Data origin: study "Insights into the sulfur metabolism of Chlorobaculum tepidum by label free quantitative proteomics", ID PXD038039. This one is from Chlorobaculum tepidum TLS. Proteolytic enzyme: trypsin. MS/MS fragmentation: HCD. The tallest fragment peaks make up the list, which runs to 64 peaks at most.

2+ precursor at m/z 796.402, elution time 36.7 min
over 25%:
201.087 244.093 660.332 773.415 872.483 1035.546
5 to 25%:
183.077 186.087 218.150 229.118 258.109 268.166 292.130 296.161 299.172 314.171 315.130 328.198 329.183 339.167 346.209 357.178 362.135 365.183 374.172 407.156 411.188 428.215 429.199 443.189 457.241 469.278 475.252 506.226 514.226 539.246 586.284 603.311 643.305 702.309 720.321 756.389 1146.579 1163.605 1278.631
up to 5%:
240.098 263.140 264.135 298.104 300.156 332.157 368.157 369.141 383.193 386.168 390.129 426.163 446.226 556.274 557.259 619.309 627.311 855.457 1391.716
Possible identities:
1) EALDQYVIGQEQAK (almost certain, 99%)
Mods: none; Formula: C69H110N18O25; Calculated mass: 1590.7890 Da; Intensity explained: 89%; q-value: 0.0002; From protein: ATP-dependent Clp protease ATP-binding subunit ClpX (clpX, Q8KFC3); Neutral mass: 1590.789 Da
Marked peaks: 218.15 is y2 +AK, 346.21 is y3 +Q, 475.25 is y4 +E, 603.31 is y5 +Q, 660.33 is y6 +G, 773.42 is y7 +I, 872.48 is y8 +V, 1035.55 is y9 +Y, 1163.61 is y10 +Q, 1278.63 is y11 +D, 1391.72 is y12 +L, 201.09 is b2 +EA, 314.17 is b3 +L, 429.20 is b4 +D, 557.26 is b5 +Q, 720.32 is b6 +Y, 328.20 is y3-H2O, 329.18 is y3-NH3, 457.24 is y4-H2O, 586.28 is y5-NH3, 643.31 is y6-NH3, 756.39 is y7-NH3, 855.46 is y8-NH3, 1146.58 is y10-NH3, 183.08 is b2-H2O, 296.16 is b3-H2O, 411.19 is b4-H2O, 539.25 is b5-H2O, 702.31 is b6-H2O, 186.09 is internal GQ, 229.12 is internal LD, 240.10 is internal QE-H2O, 244.09 is internal DQ, 258.11 is internal QE, 263.14 is internal YV, 264.14 is internal QY-CO, 292.13 is internal QY, 299.17 is internal IGQ, 300.16 is internal ALD, 315.13 is internal GQE, 357.18 is internal LDQ, 368.16 is internal QEQ-H2O, 386.17 is internal QEQ, 407.16 is internal DQY, 428.22 is internal ALDQ, 443.19 is internal GQEQ, 506.23 is internal DQYV